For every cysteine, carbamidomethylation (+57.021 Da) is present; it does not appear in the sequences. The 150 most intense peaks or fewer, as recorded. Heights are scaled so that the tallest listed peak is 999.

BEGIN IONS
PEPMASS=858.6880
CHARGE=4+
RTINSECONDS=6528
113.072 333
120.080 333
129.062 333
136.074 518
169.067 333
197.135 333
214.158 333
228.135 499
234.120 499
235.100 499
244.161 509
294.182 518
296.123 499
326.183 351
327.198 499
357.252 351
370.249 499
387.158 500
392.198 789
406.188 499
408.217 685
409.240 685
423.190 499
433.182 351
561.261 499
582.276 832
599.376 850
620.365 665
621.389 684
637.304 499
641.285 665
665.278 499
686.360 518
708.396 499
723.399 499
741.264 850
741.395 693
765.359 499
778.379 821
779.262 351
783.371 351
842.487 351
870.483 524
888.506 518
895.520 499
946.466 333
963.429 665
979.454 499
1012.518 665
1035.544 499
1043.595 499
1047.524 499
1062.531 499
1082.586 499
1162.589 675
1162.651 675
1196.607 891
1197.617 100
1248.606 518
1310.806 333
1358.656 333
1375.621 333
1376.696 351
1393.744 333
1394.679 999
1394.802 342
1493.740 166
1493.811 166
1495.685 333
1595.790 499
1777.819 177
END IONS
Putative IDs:
#1 QILASDLFSSAAFGGKDLM(+15.99)FSDATTELIELPK - 60%
Measured neutral mass: 3430.723 Da
Assignments: Imm-F at 120.080 | a2 at 214.158 | y2 at 244.161 | y3 at 357.252 | b4-NH3 at 409.240 | y5 at 599.376 | b7-H2O at 723.399 | b8-H2O at 870.483 | y18++ at 1012.518 | y9 at 1043.595 | b10 at 1062.531 | y30++ at 1595.790

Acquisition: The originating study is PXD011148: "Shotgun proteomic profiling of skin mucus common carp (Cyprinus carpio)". The specimen is from Cyprinus carpio. The sample: material: skin mucus; treatment: Ichthyophthirius multifiliis exposure by cohabitation; time: 1 day post-exposure; group: exposed 1 day. Digestion protease: trypsin. Spectra were acquired on TripleTOF 5600.